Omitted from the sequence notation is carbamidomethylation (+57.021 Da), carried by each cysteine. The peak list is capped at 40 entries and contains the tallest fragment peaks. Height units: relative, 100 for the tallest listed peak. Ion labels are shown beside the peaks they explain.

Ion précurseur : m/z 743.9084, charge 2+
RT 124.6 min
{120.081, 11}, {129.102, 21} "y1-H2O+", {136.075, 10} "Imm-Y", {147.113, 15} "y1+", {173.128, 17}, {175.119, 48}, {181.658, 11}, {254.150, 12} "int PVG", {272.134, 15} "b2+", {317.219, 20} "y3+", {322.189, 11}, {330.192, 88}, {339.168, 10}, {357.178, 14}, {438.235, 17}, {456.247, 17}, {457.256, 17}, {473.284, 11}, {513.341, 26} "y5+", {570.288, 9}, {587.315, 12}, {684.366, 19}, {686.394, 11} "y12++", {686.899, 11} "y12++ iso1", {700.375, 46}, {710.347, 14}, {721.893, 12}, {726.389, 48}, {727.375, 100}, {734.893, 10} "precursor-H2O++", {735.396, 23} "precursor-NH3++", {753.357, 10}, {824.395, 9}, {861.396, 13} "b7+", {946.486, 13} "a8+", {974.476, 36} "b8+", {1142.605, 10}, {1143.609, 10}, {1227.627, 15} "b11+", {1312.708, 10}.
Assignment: DRMPTPYLPVGLK 99%
Elemental formula: C68H111N17O18S
Precursor error: +0.6 ppm
Backbone bonds with an ion: 7 of 12
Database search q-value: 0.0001
From protein: Conserved protein (Rv1769, O06802)
Organism: Mycobacterium tuberculosis
Observed mass: 1485.802 Da

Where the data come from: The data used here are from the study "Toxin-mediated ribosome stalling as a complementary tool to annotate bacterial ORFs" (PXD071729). The sample was taken from Mycobacterium tuberculosis H37Rv. Enzymatic digestion was performed using trypsin. The instrument in this experiment was Orbitrap Eclipse.